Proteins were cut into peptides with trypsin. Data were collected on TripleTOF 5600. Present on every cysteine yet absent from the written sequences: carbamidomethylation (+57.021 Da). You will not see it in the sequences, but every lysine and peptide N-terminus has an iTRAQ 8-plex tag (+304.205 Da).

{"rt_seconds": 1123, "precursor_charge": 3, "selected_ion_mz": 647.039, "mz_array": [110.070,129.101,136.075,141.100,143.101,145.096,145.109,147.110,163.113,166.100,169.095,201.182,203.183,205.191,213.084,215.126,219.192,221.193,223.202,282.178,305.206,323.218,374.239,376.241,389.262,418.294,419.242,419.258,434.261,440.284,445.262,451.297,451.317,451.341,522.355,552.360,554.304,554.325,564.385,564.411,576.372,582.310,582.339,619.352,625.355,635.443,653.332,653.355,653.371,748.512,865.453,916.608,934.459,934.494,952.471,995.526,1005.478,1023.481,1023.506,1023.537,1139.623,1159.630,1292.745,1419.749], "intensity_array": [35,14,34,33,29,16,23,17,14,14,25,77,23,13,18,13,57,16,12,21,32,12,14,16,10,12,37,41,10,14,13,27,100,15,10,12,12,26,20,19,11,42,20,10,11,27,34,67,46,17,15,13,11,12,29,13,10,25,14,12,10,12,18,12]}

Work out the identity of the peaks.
{"451.317": "y1 +K", "564.411": "y2 +I", "635.443": "y3 +A", "748.512": "y4 +L", "916.608": "y6 +PA", "419.258": "b1 +N", "582.310": "b2 +Y", "653.355": "b3 +A", "865.453": "b5 +PD", "952.471": "b6 +S", "1023.506": "b7 +A", "934.459": "b6-H2O", "1005.478": "b7-H2O", "554.325": "a2", "625.355": "a3", "136.075": "imm(Y)"}

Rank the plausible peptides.
NYAPDSAPALAIK
ID confidence: high, 99%